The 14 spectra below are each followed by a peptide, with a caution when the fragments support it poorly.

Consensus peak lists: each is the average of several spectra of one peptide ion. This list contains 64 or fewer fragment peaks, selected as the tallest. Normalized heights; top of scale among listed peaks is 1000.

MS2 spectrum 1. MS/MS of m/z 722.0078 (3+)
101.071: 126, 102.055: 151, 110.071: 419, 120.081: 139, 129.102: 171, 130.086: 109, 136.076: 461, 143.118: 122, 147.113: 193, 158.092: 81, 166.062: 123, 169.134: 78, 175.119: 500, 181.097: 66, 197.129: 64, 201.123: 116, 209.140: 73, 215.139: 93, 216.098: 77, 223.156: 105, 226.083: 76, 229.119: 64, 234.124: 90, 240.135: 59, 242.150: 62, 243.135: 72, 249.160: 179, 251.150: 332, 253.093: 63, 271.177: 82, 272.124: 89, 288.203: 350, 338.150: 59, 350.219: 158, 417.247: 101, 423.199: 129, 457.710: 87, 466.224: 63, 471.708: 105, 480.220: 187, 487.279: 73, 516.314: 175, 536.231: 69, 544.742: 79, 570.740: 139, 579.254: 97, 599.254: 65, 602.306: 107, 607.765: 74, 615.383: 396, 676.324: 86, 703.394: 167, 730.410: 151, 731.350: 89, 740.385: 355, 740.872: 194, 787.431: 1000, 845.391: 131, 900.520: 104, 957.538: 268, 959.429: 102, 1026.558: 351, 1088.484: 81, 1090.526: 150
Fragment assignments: 175.119 [y1 +R]; 288.203 [y2 +I]; 417.247 [y3 +E]; 516.314 [y4 +V]; 615.383 [y5 +V]; 730.410 [y6 +D]; 787.431 [y7 +G]; 900.520 [y8 +I]; 957.538 [y9 +G]; 251.150 [b2 +LH]; 350.219 [b3 +V]; 487.279 [b4 +H]; 602.306 [b5 +D]; 731.350 [b6 +E]; 845.391 [b7 +N]; 423.199 [b7 2+]; 959.429 [b8 +N]; 480.220 [b8 2+]; 1088.484 [b9 +E]; 544.742 [b9 2+]; 158.092 [y1-NH3]; 271.177 [y2-NH3]; 471.708 [b8-NH3 2+]; 536.231 [b9-NH3 2+]; 223.156 [a2]; 201.123 [internal VE-CO]; 215.139 [internal EI-CO]; 229.119 [internal VE]; 243.135 [internal EI]; 253.093 [internal HD]; 272.124 [internal GDV]; 102.055 [Imm-E]; 110.071 [Imm-H]
Proposed peptide: LHVHDENNEC[Oxidation]GIGDVVEIR
Confidence in the match: near certain, 99%
Calculated mass: 2163.0015 Da; Share of listed intensity explained: 59%; Cleavages seen: 17 of 18; Source protein: Small ribosomal subunit protein uS17 (rpsQ, P0AG63); Organism: Escherichia coli

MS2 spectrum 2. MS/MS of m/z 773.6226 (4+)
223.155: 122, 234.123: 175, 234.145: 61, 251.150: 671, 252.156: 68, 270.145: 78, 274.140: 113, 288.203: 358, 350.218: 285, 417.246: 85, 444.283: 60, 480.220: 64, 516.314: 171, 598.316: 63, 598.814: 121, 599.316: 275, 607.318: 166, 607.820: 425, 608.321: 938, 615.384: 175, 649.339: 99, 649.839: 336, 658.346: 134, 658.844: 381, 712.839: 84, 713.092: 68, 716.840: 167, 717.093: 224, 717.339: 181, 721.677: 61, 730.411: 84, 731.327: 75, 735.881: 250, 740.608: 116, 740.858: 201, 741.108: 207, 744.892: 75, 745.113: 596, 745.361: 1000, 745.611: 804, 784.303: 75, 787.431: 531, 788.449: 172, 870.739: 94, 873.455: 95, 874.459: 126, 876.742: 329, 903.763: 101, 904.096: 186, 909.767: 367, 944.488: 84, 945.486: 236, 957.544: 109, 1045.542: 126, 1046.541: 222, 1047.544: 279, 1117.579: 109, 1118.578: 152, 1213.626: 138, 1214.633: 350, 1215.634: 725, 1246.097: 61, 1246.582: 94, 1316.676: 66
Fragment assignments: 234.145 [y2 +SK]; 444.283 [y4 +PL]; 745.361 [y25 4+]; 251.150 [b2 +LH]; 350.218 [b3 +V]; 480.220 [b8 2+]; 223.155 [a2]; 252.156 [b2 isotope]; 745.611 [y25 4+ isotope]
Proposed peptide: LHVHDENNEC[Carbamidomethyl]GI[Oxidation]GDVVEIREC[Carbamidomethyl]RPLSK
Confidence in the match: very likely, 90%
Calculated mass: 3090.4611 Da; Share of listed intensity explained: 22%; Cleavages seen: 6 of 25; Source protein: Small ribosomal subunit protein uS17 (rpsQ, P0AG63); Organism: Escherichia coli

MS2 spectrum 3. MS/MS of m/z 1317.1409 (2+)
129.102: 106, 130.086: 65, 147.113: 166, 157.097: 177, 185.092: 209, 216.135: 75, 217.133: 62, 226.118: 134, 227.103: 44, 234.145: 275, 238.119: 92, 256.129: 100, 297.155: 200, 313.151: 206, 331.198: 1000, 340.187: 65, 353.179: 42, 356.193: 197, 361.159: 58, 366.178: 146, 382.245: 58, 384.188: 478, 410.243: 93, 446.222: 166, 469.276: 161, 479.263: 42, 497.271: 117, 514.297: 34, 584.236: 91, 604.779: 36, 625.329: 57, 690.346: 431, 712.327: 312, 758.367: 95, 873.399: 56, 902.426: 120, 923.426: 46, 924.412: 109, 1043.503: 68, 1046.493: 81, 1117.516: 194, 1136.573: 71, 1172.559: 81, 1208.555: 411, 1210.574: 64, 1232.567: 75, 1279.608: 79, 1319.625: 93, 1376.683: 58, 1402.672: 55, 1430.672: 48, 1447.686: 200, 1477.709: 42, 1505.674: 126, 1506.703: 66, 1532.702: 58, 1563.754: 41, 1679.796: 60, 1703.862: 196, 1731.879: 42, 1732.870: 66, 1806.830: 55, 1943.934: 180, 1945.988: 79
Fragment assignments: 147.113 [y1 +K]; 234.145 [y2 +S]; 331.198 [y3 +P]; 446.222 [y4 +D]; 690.346 [y6 +PF]; 902.426 [y8 +PD]; 185.092 [b2 +SP]; 256.129 [b3 +A]; 313.151 [b4 +G]; 384.188 [b5 +A]; 497.271 [b6 +I]; 625.329 [b7 +Q]; 1208.555 [b12]; 1943.934 [b19]; 129.102 [y1-H2O]; 130.086 [y1-NH3]; 216.135 [y2-H2O]; 238.119 [b3-H2O]; 366.178 [b5-H2O]; 479.263 [b6-H2O]; 157.097 [a2]; 356.193 [a5]; 469.276 [a6]; 226.118 [internal PAG]; 227.103 [internal PE]; 297.155 [internal PAGA]; 340.187 [internal PEI]; 410.243 [internal PAGAI]
Proposed peptide: SPAGAIQFEAVDAPEIIPDPFDPSK and a sodium ion in place of a proton (+21.982 Da), position not fixed by the fragments
Confidence in the match: near certain, 99%
Source protein: Catalase-peroxidase (katG, P13029); Organism: Escherichia coli

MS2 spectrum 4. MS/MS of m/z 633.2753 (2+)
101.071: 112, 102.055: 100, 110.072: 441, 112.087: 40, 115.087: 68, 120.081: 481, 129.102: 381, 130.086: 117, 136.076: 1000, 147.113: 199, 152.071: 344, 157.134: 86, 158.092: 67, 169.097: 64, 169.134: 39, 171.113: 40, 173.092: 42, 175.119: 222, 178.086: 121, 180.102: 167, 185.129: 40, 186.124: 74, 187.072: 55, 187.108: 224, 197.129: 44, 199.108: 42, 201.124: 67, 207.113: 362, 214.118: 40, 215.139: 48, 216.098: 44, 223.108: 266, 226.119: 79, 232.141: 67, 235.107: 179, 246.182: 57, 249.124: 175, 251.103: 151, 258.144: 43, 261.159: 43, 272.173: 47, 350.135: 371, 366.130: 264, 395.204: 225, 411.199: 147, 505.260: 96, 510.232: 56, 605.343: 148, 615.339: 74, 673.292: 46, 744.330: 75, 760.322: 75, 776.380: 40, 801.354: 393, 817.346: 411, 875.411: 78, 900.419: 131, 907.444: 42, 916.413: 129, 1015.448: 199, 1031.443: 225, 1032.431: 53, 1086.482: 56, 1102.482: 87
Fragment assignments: 175.119 [y1 +R]; 232.141 [y2 +G]; 395.204 [y3 +Y]; 510.232 [y4 +D]; 744.330 [y6 +SF]; 817.346 [y7 +G[Oxidation]]; 916.413 [y8 +V]; 1031.443 [y9 +D]; 1102.482 [y10 +A]; 235.107 [b2 +YA]; 350.135 [b3 +D]; 158.092 [y1-NH3]; 207.113 [a2]; 173.092 [internal VG[Oxidation]]; 187.072 [internal AD]; 112.087 [Imm-R-NH3]; 120.081 [Imm-F]; 136.076 [Imm-Y]; 1032.431 [y9 isotope]
Proposed peptide: YADVG[Oxidation]SFDYGR
Confidence in the match: near certain, 99%
Calculated mass: 1264.5360 Da; Share of listed intensity explained: 43%; Cleavages seen: 9 of 10; Source protein: Outer membrane porin F (ompF, P02931); Organism: Escherichia coli

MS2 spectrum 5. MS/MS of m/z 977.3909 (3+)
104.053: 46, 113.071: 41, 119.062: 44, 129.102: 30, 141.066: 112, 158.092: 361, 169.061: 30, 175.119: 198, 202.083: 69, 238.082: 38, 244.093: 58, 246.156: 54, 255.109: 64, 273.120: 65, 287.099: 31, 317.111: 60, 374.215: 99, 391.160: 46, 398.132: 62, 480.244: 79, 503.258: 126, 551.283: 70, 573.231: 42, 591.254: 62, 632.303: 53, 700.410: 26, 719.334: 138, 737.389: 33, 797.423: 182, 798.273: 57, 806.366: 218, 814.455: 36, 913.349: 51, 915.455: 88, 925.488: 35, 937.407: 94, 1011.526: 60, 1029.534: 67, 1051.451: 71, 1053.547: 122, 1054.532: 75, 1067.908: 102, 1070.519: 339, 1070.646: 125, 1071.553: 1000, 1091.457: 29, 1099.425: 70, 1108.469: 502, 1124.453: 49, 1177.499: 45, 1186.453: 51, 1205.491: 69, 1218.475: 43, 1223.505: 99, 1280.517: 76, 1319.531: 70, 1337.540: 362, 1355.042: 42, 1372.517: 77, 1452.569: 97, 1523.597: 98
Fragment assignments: 175.119 [y1 +R]; 246.156 [y2 +A]; 374.215 [y3 +Q]; 503.258 [y4 +E]; 632.303 [y5 +E]; 719.334 [y6 +S]; 806.366 [y7 +S]; 937.407 [y8 +M]; 1051.451 [y9 +N]; 1108.469 [y10 +G]; 287.099 [b3 +NDG]; 158.092 [y1-NH3]; 1205.491 [y11-NH3]; 1319.531 [y13-NH3]; 202.083 [a2]; 104.053 [Imm-M]
Proposed peptide: NDGSEGM[Oxidation]LGAGTGMDANGGNGNMSSEEQAR
Confidence in the match: toss-up, 50%
Also possible: NDGSEGMLGAGTGM[Oxidation]DANGGNGNMSSEEQAR, toss-up, 40%
The peaks do not settle the modification site.
Source protein: Peptidoglycan-associated lipoprotein (pal, P0A912); Organism: Escherichia coli

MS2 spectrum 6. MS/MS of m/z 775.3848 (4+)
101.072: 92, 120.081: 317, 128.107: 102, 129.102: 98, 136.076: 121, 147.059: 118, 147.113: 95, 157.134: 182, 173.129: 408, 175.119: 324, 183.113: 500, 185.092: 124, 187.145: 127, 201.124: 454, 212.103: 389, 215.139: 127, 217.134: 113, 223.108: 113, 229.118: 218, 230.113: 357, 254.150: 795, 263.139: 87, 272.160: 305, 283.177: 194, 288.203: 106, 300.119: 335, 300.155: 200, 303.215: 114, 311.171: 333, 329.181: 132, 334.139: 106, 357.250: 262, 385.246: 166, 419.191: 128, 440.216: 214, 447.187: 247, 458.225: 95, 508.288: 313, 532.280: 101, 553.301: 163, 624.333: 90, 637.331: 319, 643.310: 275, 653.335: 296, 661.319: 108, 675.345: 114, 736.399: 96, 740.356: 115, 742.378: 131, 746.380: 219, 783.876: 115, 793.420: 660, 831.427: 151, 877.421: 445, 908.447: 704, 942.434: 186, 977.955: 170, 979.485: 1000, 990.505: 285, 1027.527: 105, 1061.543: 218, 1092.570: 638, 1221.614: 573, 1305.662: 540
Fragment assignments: 175.119 [y1 +R]; 303.215 [y2 +K]; 675.345 [y5 +NEE]; 746.380 [y6 +A]; 877.421 [y7 +M]; 990.505 [y8 +I]; 1061.543 [y9 +A]; 1305.662 [y11 +PF]; 653.335 [y11 2+]; 740.356 [y12 2+ +C[Propionamide]]; 783.876 [y13 2+ +S]; 942.434 [y16 2+ +STE]; 977.955 [y17 2+ +A]; 201.124 [b2 +VT]; 272.160 [b3 +A]; 385.246 [b4 +I]; 831.427 [b8]; 183.113 [b2-H2O]; 254.150 [b3-H2O]; 173.129 [a2]; 357.250 [a4]; 300.119 [internal PSD]; 447.187 [internal PSDF]; 661.319 [internal PSDFIT]; 120.081 [Imm-F]
Proposed peptide: VTAIPSDFITVASTESC[Propionamide]PFAIMANEEKR
Confidence in the match: near certain, 99%
Calculated mass: 3097.5100 Da; Share of listed intensity explained: 44%; Cleavages seen: 16 of 27; Source protein: GMP synthase [glutamine-hydrolyzing] (guaA, P04079); Organism: Escherichia coli

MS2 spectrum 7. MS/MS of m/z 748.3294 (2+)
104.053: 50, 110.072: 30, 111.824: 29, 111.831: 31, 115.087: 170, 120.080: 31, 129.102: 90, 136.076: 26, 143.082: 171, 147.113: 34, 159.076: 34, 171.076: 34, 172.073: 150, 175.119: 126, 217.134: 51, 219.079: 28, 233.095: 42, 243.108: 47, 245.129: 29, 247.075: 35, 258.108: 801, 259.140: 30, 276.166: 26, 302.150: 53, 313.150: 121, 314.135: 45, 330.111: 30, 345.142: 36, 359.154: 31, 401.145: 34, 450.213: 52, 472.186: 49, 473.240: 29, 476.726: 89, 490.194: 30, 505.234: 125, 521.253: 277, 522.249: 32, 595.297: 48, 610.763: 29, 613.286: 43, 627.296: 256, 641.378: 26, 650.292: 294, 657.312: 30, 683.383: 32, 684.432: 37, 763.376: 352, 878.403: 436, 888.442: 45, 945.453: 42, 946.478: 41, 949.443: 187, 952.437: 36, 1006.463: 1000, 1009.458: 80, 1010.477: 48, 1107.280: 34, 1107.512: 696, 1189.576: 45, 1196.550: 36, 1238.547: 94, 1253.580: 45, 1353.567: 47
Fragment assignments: 175.119 [y1 +R]; 276.166 [y2 +T]; 450.213 [y3 +M[Carbamyl]]; 521.253 [y4 +A]; 650.292 [y5 +E]; 763.376 [y6 +I]; 878.403 [y7 +D]; 949.443 [y8 +A]; 1006.463 [y9 +G]; 1107.512 [y10 +T]; 1238.547 [y11 +M]; 1353.567 [y12 +D]; 143.082 [b2 +AA]; 258.108 [b3 +D]; 490.194 [b5 +MT]; 259.140 [y2-NH3]; 472.186 [b5-H2O]; 115.087 [a2]; 159.076 [internal TG]; 219.079 [internal DM-CO]; 233.095 [internal MT]; 247.075 [internal DM]; 345.142 [internal TGAD]; 104.053 [Imm-M]; 522.249 [y4 isotope]
Proposed peptide: AADMTGADIEAM[Carbamyl]TR
Confidence in the match: near certain, 99%
Calculated mass: 1494.6443 Da; Share of listed intensity explained: 71%; Cleavages seen: 12 of 13; Source protein: Large ribosomal subunit protein uL11 (rplK, P0A7J7); Organism: Escherichia coli

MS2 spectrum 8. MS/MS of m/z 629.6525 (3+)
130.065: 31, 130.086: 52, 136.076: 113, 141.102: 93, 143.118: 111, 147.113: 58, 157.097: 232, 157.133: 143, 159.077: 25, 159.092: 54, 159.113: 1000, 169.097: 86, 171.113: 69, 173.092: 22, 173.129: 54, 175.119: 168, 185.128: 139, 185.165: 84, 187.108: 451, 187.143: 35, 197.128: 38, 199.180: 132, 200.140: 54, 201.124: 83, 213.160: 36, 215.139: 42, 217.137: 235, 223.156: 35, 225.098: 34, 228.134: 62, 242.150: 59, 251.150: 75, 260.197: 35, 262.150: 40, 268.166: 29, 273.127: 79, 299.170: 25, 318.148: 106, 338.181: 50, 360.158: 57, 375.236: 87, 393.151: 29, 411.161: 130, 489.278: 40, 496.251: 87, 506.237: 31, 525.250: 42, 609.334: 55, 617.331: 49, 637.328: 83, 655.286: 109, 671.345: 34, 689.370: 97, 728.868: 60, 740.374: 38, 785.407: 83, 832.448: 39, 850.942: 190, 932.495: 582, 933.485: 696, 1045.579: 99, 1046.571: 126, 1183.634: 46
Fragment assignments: 175.119 [y1 +R]; 262.150 [y2 +S]; 375.236 [y3 +I]; 489.278 [y4 +N]; 689.370 [y6 +AQ[Deamidated]]; 933.485 [y8 +PF]; 1046.571 [y9 +L]; 1183.634 [y10 +H]; 671.345 [y12 2+ +AS]; 728.868 [y13 2+ +D]; 785.407 [y14 2+ +I]; 850.942 [y15 2+ +M]; 187.108 [b2 +SV]; 318.148 [b3 +M]; 169.097 [b2-H2O]; 159.113 [a2]; 159.077 [internal AS]; 173.129 [internal IS-CO]; 200.140 [internal NI-CO]; 201.124 [internal IS]; 223.156 [internal HL-CO]; 225.098 [internal SH]; 228.134 [internal NI]; 251.150 [internal HL]; 338.181 [internal SHL]; 360.158 [internal MID]; 411.161 [internal DASH]
Proposed peptide: SVMIDASHLPFAQ[Deamidated]NISR
Confidence in the match: very likely, 95%
Calculated mass: 1885.9356 Da; Share of listed intensity explained: 55%; Cleavages seen: 12 of 16; Source protein: D-tagatose-1,6-bisphosphate aldolase subunit GatY (gatY, P0C8J6); Organism: Escherichia coli

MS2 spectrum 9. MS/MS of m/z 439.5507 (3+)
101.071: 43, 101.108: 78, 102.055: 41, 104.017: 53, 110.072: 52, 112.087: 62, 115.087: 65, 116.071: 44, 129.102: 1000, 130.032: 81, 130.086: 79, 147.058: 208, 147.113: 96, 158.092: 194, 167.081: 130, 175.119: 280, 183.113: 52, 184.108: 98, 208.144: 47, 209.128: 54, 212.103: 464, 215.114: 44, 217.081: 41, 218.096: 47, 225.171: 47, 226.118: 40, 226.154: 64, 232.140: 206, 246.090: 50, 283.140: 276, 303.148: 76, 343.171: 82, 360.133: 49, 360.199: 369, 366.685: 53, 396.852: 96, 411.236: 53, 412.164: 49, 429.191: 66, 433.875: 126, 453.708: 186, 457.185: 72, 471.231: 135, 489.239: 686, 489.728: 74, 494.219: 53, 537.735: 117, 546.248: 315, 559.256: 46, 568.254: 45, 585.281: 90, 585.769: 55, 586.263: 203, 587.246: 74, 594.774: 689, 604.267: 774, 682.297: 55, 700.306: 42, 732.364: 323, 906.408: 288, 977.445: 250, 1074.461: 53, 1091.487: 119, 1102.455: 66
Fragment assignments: 175.119 [y1 +R]; 232.140 [y2 +G]; 360.199 [y3 +Q]; 489.239 [y4 +E]; 604.267 [y5 +D]; 732.364 [y6 +K]; 366.685 [y6 2+]; 906.408 [y7 +C[Propionamide]]; 453.708 [y7 2+]; 977.445 [y8 +A]; 1091.487 [y9 +N]; 546.248 [y9 2+]; 594.774 [y10 2+ +P]; 396.852 [y10 3+]; 226.154 [b2 +KP]; 411.236 [b4 +NA]; 585.281 [b5 +C[Propionamide]]; 158.092 [y1-NH3]; 215.114 [y2-NH3]; 343.171 [y3-NH3]; 471.231 [y4-H2O]; 586.263 [y5-H2O]; 587.246 [y5-NH3]; 1074.461 [y9-NH3]; 537.735 [y9-NH3 2+]; 585.769 [y10-H2O 2+]; 208.144 [b2-H2O]; 209.128 [b2-NH3]; 568.254 [b5-NH3]; 101.108 [a1]; 433.875 [precursor-NH3 3+]; 184.108 [internal PN-CO]; 212.103 [internal PN]; 218.096 [internal AC[Propionamide]-CO]; 246.090 [internal AC[Propionamide]]; 283.140 [internal PNA]; 303.148 [internal C[Propionamide]K]; 360.133 [internal NAC[Propionamide]]; 457.185 [internal PNAC[Propionamide]]; 700.306 [internal PNAC[Propionamide]KD]; 101.071 [Imm-Q]; 102.055 [Imm-E]; 112.087 [Imm-R-NH3]
Proposed peptide: KPNAC[Propionamide]KDEQGR
Confidence in the match: near certain, 99%
Calculated mass: 1315.6303 Da; Share of listed intensity explained: 76%; Cleavages seen: 10 of 10; Source protein: Inosine-5'-monophosphate dehydrogenase (guaB, P0ADG7); Organism: Escherichia coli

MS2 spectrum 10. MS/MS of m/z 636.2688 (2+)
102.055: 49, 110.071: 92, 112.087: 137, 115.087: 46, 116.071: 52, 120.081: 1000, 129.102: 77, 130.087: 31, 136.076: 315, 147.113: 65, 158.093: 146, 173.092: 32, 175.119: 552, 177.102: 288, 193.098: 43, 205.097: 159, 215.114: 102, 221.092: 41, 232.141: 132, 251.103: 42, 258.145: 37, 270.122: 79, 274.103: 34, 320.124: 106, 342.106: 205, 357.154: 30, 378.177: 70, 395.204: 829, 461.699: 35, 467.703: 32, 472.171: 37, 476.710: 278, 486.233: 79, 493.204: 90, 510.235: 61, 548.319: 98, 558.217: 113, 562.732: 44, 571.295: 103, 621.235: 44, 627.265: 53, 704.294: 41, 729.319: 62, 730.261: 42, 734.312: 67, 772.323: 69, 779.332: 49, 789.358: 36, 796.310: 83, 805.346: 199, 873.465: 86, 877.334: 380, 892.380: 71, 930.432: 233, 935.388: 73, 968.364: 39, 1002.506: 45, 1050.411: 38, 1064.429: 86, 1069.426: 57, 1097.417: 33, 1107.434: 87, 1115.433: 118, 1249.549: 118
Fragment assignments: 175.119 [y1 +R]; 232.141 [y2 +G]; 395.204 [y3 +Y]; 510.235 [y4 +D]; 930.432 [y8]; 562.732 [y10 2+ +GD[Cation:Na]]; 205.097 [b2 +FG]; 342.106 [b3 +D[Cation:Na]]; 877.334 [b8]; 1097.417 [b10 +YG]; 158.093 [y1-NH3]; 215.114 [y2-NH3]; 378.177 [y3-NH3]; 493.204 [y4-NH3]; 1050.411 [y9-NH3]; 1107.434 [y10-NH3]; 177.102 [a2]; 1069.426 [a10]; 627.265 [precursor-H2O 2+]; 193.098 [internal YG-CO]; 221.092 [internal YG]; 258.145 [internal GSI]; 112.087 [Imm-R-NH3]; 120.081 [Imm-F]; 136.076 [Imm-Y]
Proposed peptide: FGDYGSIDYGR + a sodium ion in place of a proton (+21.982 Da) (site open)
Confidence in the match: near certain, 99%
Source protein: Putative outer membrane porin protein NmpC (nmpC, P21420); Organism: Escherichia coli

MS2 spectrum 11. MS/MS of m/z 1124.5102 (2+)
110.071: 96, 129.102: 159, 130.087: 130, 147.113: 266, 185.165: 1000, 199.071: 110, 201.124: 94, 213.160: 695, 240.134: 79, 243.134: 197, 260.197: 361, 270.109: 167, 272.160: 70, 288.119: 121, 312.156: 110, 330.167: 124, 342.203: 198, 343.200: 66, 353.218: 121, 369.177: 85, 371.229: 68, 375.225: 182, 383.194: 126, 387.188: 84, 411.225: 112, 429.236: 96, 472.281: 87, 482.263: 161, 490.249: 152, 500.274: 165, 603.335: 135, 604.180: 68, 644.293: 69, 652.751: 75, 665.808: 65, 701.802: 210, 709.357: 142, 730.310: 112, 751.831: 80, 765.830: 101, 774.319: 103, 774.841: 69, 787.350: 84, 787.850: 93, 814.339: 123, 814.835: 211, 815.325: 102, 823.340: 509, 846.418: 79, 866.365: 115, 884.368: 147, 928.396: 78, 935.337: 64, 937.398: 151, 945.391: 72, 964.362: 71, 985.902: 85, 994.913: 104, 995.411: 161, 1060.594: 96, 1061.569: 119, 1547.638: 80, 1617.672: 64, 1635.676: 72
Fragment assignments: 147.113 [y1 +K]; 260.197 [y2 +L]; 375.225 [y3 +D]; 490.249 [y4 +D]; 603.335 [y5 +I]; 846.418 [y8 +GAD]; 1635.676 [y15]; 213.160 [b2 +VL]; 342.203 [b3 +E]; 429.236 [b4 +S]; 500.274 [b5 +A]; 701.802 [b13 2+]; 730.310 [b14 2+ +G]; 765.830 [b15 2+ +A]; 823.340 [b16 2+ +D]; 937.398 [b18 2+ +ID]; 994.913 [b19 2+ +D]; 129.102 [y1-H2O]; 130.087 [y1-NH3]; 1617.672 [y15-H2O]; 866.365 [y16-NH3 2+]; 945.391 [y18-NH3 2+]; 411.225 [b4-H2O]; 482.263 [b5-H2O]; 814.339 [b16-H2O 2+]; 814.835 [b16-NH3 2+]; 928.396 [b18-H2O 2+]; 985.902 [b19-H2O 2+]; 185.165 [a2]; 472.281 [a5]; 243.134 [internal LE]; 270.109 [internal ESA-H2O]; 272.160 [internal SAI]; 288.119 [internal ESA]; 312.156 [internal LES-H2O]; 330.167 [internal LES]; 343.200 [internal SAIA]; 110.071 [Imm-H]; 815.325 [b16-NH3 2+ isotope]; 995.411 [b19 2+ isotope]
Proposed peptide: VLESAIANAEHNDGADIDDLK with a potassium ion in place of a proton (+37.956 Da) (unlocalised)
Confidence in the match: near certain, 99%
Source protein: Large ribosomal subunit protein uL22 (rplV, P61175); Organism: Escherichia coli

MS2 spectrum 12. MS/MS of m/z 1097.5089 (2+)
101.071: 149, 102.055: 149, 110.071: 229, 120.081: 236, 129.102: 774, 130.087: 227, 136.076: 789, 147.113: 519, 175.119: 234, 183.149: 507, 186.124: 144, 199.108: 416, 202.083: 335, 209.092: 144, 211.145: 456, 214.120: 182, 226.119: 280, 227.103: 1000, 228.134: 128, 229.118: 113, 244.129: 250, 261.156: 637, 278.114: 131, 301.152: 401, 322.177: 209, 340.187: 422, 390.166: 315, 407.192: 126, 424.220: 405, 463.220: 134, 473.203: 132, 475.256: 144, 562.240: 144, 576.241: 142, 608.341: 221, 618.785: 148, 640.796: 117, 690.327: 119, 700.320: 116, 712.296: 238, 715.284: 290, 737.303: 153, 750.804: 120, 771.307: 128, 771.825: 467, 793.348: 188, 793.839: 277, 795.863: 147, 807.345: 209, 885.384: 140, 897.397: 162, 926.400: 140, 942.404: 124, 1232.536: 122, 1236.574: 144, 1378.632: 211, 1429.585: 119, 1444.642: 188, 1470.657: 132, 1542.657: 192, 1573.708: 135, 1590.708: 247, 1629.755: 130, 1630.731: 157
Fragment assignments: 147.113 [y1 +K]; 261.156 [y2 +N]; 424.220 [y3 +Y]; 608.341 [y5 +AL]; 1378.632 [y11]; 795.863 [y13 2+ +PD]; 211.145 [b2 +LP]; 340.187 [b3 +E]; 129.102 [y1-H2O]; 130.087 [y1-NH3]; 244.129 [y2-NH3]; 407.192 [y3-NH3]; 1573.708 [y13-NH3]; 322.177 [b3-H2O]; 183.149 [a2]; 390.166 [internal PEY]; 101.071 [Imm-Q]; 102.055 [Imm-E]; 136.076 [Imm-Y]
Proposed peptide: LPEYTPDVNQLYDALYNK with a potassium ion in place of a proton (+37.956 Da); the site is not settled
Confidence in the match: very likely, 90%
Source protein: Glycerophosphodiester phosphodiesterase, periplasmic (glpQ, P09394); Organism: Escherichia coli

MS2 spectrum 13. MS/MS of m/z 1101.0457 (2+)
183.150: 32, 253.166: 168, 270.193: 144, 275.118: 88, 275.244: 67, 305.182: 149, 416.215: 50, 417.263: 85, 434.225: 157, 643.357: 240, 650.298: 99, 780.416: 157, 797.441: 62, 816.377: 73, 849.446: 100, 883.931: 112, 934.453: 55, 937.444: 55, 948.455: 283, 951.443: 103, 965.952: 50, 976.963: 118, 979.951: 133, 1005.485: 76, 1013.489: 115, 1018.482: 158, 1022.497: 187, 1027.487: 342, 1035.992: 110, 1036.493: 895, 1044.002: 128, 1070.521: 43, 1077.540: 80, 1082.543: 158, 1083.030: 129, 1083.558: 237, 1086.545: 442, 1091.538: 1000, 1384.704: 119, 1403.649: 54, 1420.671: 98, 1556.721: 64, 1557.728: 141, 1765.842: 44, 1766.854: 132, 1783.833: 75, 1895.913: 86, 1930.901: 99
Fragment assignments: 305.182 [y3 +GTK]; 434.225 [y4 +E]; 650.298 [y6 +SE]; 1091.538 [y10]; 270.193 [b2 +IR]; 417.263 [b3 +F]; 643.357 [b5 +PE]; 780.416 [b6 +H]; 416.215 [y4-H2O]; 1035.992 [y19-NH3 2+]; 253.166 [b2-NH3]
Proposed peptide: IRFPEHCGIGIKPCSEEGTK
Confidence in the match: very likely, 90%
Calculated mass: 2200.0769 Da; Share of listed intensity explained: 31%; Cleavages seen: 8 of 19; Source protein: Isocitrate dehydrogenase [NADP] (icd, P08200); Organism: Escherichia coli

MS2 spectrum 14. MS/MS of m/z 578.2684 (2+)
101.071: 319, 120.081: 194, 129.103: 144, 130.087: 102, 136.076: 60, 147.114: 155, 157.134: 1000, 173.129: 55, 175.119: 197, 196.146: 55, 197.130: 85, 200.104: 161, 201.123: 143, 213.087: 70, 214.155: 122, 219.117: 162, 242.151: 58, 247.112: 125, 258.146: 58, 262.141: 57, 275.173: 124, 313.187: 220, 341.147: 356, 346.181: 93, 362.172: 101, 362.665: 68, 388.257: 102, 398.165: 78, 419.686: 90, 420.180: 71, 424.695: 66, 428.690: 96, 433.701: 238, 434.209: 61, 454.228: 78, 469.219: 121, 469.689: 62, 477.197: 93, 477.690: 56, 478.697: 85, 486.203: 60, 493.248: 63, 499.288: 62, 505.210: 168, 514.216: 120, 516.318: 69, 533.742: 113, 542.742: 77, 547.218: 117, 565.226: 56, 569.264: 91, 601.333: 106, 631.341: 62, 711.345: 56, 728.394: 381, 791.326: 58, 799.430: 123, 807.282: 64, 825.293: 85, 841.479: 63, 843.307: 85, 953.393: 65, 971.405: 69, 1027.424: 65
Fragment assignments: 147.114 [y1 +K]; 262.141 [y2 +D]; 428.690 [y8 2+]; 971.405 [y9 +D]; 486.203 [y9 2+]; 542.742 [y10 2+ +L]; 129.103 [y1-H2O]; 130.087 [y1-NH3]; 419.686 [y8-H2O 2+]; 420.180 [y8-NH3 2+]; 953.393 [y9-H2O]; 477.197 [y9-H2O 2+]; 477.690 [y9-NH3 2+]; 533.742 [y10-H2O 2+]; 157.134 [a2]; 569.264 [precursor-H2O 2+]; 258.146 [internal ASV]
Proposed peptide: ALDDAIASVDK plus a potassium ion in place of a proton (+37.956 Da), site not determined
Confidence in the match: near certain, 99%
Source protein: Flagellin (fliC, P04949); Organism: Escherichia coli

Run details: Species: Escherichia coli. Fragmented by HCD.